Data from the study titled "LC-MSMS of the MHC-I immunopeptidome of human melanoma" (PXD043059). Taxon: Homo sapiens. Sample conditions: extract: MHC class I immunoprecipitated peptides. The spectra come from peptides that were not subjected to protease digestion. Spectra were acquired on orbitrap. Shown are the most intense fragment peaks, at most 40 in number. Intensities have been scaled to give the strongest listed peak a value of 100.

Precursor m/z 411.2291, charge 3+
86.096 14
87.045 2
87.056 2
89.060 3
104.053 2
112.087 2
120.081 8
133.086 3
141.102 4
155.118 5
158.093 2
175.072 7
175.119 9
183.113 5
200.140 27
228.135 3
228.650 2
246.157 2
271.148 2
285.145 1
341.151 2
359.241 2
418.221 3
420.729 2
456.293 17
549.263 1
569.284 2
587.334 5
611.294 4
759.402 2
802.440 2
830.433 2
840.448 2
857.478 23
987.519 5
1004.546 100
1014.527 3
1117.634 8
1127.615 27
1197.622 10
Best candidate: NIFNRMPIAR
Confidence: high
Molecular formula: C54H90N18O13S; Calculated mass: 1230.6655 Da; Mass error: -0.1 ppm; Explained intensity: 74%; Organism: Homo sapiens; Neutral mass: 1230.665 Da; Residues whose order the peaks leave open: N4-R5
Annotated peaks: 86.096 -> imm. L/I | 87.056 -> a1 | 104.053 -> imm. M | 112.087 -> imm. R-NH3 | 120.081 -> imm. F | 158.093 -> y1-NH3 | 175.119 -> y1 | 200.140 -> a2 | 228.135 -> b2 | 228.650 -> y4^2 | 246.157 -> y2 | 359.241 -> y3 | 418.221 -> int FNR | 420.729 -> y7-NH3^2 | 456.293 -> y4 | 549.263 -> int FNRM | 587.334 -> y5 | 840.448 -> y7-NH3 | 857.478 -> y7 | 987.519 -> y8-NH3 | 1004.546 -> y8 | 1117.634 -> y9